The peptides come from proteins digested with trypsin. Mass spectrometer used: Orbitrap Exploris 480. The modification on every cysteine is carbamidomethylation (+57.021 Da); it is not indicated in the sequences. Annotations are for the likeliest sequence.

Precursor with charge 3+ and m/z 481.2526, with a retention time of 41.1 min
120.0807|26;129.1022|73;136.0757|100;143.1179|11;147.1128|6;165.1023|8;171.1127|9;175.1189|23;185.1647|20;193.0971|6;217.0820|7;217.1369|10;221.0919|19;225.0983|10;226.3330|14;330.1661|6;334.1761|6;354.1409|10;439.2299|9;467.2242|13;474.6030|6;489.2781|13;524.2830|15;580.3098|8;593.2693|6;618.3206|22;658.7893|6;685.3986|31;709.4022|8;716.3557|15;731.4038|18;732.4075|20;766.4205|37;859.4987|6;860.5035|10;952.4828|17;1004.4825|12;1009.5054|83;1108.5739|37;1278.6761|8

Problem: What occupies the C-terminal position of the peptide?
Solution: That is arginine (R).

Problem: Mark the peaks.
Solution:
175.1189,y1+
524.2830,y4+
709.4022,y6+
766.4205,y7+
952.4828,y9+
1009.5054,y10+
1108.5739,y11+
1278.6761,y13+
221.0919,b2+
334.1761,b3+
439.2299,y8-H2O++
193.0971,a2+
143.1179,internal-GL-CO
171.1127,internal-GL
120.0807,F immonium
136.0757,Y immonium

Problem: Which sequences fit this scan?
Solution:
1. YGLVGGEGGKTTFR (near certain)

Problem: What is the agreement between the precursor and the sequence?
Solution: Theory gives m/z 481.2527; the error is then -0.1 ppm.

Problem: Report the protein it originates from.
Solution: Tenascin-R (Tnr, Q05546), residues 537 to 550.

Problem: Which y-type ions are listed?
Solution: y1, y4, y6, y7, y9, y10, y11 and y13.

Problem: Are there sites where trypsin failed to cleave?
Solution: The sequence shows 1: after K10.